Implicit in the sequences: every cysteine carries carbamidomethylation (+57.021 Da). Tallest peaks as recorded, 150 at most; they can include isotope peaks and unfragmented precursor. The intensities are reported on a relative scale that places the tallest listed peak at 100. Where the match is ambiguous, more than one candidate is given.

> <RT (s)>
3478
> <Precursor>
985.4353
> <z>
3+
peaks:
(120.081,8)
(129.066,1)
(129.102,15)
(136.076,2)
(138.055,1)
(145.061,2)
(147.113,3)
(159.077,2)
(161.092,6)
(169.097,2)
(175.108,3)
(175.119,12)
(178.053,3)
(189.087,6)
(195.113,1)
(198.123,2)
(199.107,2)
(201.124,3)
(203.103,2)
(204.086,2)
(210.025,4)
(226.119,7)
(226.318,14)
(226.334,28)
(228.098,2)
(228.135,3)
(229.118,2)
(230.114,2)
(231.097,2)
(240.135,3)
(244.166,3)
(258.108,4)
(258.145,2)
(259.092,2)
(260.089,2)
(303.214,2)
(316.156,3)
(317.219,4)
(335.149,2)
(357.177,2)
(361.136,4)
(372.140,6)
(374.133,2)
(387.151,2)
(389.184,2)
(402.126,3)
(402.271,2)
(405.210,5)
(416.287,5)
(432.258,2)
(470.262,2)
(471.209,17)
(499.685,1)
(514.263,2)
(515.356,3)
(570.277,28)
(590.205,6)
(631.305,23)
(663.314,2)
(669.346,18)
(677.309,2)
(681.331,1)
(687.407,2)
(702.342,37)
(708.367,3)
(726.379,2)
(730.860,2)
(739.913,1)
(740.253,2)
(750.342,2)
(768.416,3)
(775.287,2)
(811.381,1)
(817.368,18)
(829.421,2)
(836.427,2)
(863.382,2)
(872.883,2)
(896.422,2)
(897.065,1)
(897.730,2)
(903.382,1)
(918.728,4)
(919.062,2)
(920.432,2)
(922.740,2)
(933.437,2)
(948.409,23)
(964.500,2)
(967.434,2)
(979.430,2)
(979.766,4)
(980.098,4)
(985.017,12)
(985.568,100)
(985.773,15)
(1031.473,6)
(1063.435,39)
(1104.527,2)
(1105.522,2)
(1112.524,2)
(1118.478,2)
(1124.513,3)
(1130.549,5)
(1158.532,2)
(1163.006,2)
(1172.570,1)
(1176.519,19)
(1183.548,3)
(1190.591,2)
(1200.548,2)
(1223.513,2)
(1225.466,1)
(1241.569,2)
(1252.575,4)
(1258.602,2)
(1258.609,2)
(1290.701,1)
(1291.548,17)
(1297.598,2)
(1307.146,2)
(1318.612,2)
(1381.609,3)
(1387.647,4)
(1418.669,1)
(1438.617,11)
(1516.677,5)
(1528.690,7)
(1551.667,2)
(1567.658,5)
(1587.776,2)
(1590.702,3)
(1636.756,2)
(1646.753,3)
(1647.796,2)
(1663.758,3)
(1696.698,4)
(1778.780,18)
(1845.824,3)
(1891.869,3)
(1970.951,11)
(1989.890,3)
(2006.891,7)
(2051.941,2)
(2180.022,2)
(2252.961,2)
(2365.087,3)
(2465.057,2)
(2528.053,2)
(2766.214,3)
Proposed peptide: TSGDNDGQKKVQEEFDIDMDAPETER
Est. probability: 99%
Mass error: -1.4 ppm
Matched intensity: 45%
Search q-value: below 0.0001
From protein: Calmodulin regulator protein PCP4 (Pcp4, P63055)
Residues the ladder does not order: T1-S2, G3-D4, N5-D6, G7-Q8, P22-E23, T24-E25
Peaks accounted for:
120.08  immonium F
145.06  internal SG
161.09  a2
169.10  internal AP
175.12  y1
189.09  b2
201.12  internal DI-CO
203.10  internal ET-CO
228.10  b3-H2O
228.14  internal VQ
229.12  internal DI
230.11  internal QE-CO
231.10  internal ET
258.11  internal QE
259.09  internal EE
260.09  internal SGD
316.16  y5++
357.18  internal VQE
361.14  b4
374.13  internal SGDN
387.15  internal QEE
402.13  internal GDND
405.21  y3
590.21  b6
631.31  y5
702.34  y6
775.29  b8
817.37  y7
903.38  b9
922.74  y24+++
948.41  y8
979.43  precursor-H2O+++
979.77  precursor-H2O+++ 13C
980.10  precursor-H2O+++ 13C2
1031.47  b10
1063.44  y9
1112.52  b11-H2O
1118.48  b20-NH3++
1130.55  b11
1176.52  y10
1241.57  b12-NH3
1258.60  b12
1291.55  y11
1297.60  y22++
1387.65  b13
1438.62  y12
1516.68  b14
1567.66  y13
1663.76  b15
1696.70  y14
1778.78  b16
1891.87  b17
2006.89  b18
2180.02  y18
2252.96  b20
2365.09  y20
2766.21  y24

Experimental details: Sample source (organism): Rattus norvegicus. Visual cortex homogenized in 8 M urea, reduced, alkylated, trypsin digested, C18 cleanup; nanoLC on PepMap Neo C18 with Orbitrap Exploris 480, positive mode, DDA (90 min gradient) and DIA (60 min, variable 8 m/z windows). Sample conditions: strain: Brown Norway; material: visual cortex. Digestion was done with trypsin. Mass spectrometer: Orbitrap Exploris 480.